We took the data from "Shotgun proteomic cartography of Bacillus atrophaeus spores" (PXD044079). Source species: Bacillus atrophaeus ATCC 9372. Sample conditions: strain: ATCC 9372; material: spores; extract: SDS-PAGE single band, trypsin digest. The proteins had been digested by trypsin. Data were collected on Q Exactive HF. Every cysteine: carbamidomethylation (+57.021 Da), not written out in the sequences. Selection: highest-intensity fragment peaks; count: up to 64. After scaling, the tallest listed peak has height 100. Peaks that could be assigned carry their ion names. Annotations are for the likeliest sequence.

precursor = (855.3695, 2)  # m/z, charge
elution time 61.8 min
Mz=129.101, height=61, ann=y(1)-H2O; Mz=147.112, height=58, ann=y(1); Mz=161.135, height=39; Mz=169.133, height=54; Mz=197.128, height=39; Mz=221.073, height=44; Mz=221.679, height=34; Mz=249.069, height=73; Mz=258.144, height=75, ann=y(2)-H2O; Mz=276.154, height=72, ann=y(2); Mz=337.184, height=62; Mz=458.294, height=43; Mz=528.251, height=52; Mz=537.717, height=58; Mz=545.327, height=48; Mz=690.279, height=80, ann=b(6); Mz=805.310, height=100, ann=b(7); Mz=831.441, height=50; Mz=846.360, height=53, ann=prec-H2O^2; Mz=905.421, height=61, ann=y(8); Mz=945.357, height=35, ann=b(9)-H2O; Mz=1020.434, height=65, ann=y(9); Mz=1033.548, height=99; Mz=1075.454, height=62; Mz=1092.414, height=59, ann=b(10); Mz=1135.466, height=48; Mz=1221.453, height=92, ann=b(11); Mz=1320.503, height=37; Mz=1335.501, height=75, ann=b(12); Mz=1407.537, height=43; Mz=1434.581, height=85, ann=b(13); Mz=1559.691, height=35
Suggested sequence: M[+15.9949]FINAD[-18.0106]DGTEENVEK [very low, 25%]
Observed mass: 1708.724 Da